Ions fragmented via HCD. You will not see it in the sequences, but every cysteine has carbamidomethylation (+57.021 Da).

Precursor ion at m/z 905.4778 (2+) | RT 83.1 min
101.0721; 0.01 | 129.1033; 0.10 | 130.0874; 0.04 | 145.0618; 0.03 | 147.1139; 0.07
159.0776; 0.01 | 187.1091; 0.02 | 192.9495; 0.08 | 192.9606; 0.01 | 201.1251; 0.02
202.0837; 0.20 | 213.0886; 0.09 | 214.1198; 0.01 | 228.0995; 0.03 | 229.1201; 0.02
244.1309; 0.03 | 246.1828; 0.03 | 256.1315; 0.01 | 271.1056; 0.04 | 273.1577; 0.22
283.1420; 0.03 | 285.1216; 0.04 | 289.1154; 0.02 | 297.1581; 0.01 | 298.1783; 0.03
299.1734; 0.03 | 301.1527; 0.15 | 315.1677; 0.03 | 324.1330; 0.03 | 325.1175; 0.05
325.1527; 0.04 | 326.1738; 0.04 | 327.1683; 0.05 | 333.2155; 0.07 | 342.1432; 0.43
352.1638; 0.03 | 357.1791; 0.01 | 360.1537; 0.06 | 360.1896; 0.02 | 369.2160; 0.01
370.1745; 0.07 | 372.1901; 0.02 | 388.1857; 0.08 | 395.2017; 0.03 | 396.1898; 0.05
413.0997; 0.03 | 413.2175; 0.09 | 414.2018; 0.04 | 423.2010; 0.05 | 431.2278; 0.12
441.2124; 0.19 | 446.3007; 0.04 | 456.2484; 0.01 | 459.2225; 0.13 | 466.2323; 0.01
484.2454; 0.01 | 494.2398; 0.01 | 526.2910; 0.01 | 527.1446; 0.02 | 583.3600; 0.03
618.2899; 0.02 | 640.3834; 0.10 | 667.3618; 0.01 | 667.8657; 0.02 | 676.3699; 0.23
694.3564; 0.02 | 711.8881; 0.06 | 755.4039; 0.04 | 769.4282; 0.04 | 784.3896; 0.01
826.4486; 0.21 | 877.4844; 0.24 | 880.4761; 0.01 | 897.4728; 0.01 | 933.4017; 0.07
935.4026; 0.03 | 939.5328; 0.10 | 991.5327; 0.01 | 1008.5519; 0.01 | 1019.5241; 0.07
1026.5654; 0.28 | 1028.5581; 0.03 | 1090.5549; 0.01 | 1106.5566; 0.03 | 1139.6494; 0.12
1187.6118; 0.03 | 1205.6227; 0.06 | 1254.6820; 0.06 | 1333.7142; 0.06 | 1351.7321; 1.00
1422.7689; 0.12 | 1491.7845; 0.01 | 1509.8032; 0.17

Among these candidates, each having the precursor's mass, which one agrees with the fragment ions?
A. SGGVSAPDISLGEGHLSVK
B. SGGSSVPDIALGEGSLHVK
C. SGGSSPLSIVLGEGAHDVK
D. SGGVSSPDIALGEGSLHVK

Select A (SGGVSAPDISLGEGHLSVK). Looking at matched b and y ions, we get 24 for A, 10 for B, 5 for C and 15 for D.

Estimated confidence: near certain
Peak annotations:
y(1) 147.11
y(2) 246.18
y(3) 333.22
y(4) 446.30
y(5) 583.36
y(6) 640.38
y(7) 769.43
y(8) 826.45
y(9) 939.53
y(10) 1026.57
y(11) 1139.65
y(12) 1254.68
y(13) 1351.73
y(13)++ 676.37
y(14) 1422.77
y(14)++ 711.89
y(15) 1509.80
y(15)++ 755.40
b(2) 145.06
b(3) 202.08
b(4) 301.15
b(5) 388.19
b(6) 459.22
b(9) 784.39
y(1)-H2O 129.10
y(1)-NH3 130.09
y(10)-H2O 1008.55
y(13)-H2O 1333.71
y(13)-H2O++ 667.36
y(15)-H2O 1491.78
b(4)-H2O 283.14
b(5)-H2O 370.17
b(6)-H2O 441.21
a(4) 273.16
a(5) 360.19
a(6) 431.23
internal-SA 159.08
internal-VS 187.11
internal-IS 201.13
internal-PD 213.09
internal-GGV 214.12
internal-DI 229.12
internal-GVS 244.13
internal-SAP 256.13
internal-GVSA 315.17
internal-EGH 324.13
internal-PDI 326.17
internal-LGEG 357.18
internal-PDISL 526.29